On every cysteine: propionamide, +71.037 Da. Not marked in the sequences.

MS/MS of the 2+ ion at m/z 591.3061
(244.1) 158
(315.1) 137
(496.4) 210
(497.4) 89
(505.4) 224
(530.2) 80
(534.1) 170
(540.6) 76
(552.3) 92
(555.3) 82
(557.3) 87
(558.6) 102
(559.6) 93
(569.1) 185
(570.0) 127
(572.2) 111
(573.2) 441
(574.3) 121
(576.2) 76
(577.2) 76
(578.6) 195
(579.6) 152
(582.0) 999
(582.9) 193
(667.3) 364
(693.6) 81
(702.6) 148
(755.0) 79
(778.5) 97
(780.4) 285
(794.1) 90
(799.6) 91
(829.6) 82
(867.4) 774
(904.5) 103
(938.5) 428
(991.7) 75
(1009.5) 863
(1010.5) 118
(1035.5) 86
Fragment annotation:
552.3: y(4)
667.3: y(5) +D
780.4: y(6) +I
867.4: y(7) +S
938.5: y(8) +A
1009.5: y(9) +A
505.4: y(9)²⁺
540.6: y(10)²⁺ +A
244.1: b(3) +TAA
315.1: b(4) +A
1035.5: b(10)
991.7: y(9)-H2O
904.5: b(9)-H2O
582.0: parent-H2O²⁺
1010.5: y(9) iso1
Interpretation: TAAASIDEYLK [99%]
Modifications: none
Chemical formula: C52H84N12O19
Precursor mass error: +0.1 ppm
Explained intensity: 59%
Backbone bonds with an ion: 8 of 10
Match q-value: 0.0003
Protein match: Glutamate synthase (aspB1, Q18C58)
Protein positions: 449-459
Organism: Clostridioides difficile
Order not shown by the fragments: E8-L10

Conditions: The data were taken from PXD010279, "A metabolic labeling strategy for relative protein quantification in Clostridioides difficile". Sample origin: Clostridioides difficile 630. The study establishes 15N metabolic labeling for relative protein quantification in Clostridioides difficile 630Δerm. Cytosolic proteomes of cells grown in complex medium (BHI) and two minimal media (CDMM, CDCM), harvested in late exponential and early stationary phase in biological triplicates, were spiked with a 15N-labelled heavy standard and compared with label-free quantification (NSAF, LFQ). Sample details: strain: 630Δerm; material: cells; extract: cytosolic protein fraction; medium: brain heart infusion (BHI) complex medium; time: late exponential phase; internal standard: 15N-labelled cells grown on 15N-CDCM. The digest was prepared with trypsin. MS/MS on LTQ Orbitrap Velos, fragmentation by CID. Fragment masses are of low resolution, good to about 0.5 m/z.